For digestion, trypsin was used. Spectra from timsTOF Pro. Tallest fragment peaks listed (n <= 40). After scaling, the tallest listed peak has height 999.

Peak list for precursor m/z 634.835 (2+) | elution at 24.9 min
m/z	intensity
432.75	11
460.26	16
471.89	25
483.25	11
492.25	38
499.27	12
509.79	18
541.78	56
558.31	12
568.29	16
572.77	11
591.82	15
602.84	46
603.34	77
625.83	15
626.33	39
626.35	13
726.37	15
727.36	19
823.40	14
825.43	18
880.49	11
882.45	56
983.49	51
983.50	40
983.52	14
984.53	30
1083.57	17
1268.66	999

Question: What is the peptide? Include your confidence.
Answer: SVVTGVEM(+15.99)FRK
P(correct): 99%
Not ruled out: nothing close

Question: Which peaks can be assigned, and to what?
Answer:
ion	m/z
y8-CH4SO^2	460.26
y8-H2O^2	483.25
y8^2	492.25
y9-CH4SO^2	509.79
y9^2	541.78
p-CH4SO^2	602.84
p-H2O^2	625.83
p-NH3^2	626.33
y5	726.37
y6	825.43
y7	882.45
y8	983.50
p	1268.66

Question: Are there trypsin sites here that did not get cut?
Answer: The missed-cleavage count is 1, with no cut after R10.

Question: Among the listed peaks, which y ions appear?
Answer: y5, y6, y7, y8 and y9.

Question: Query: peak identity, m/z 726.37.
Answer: The ion y5 gives the peak at m/z 726.37; it corresponds to the last 5 residues (EMFRK), charge 1+.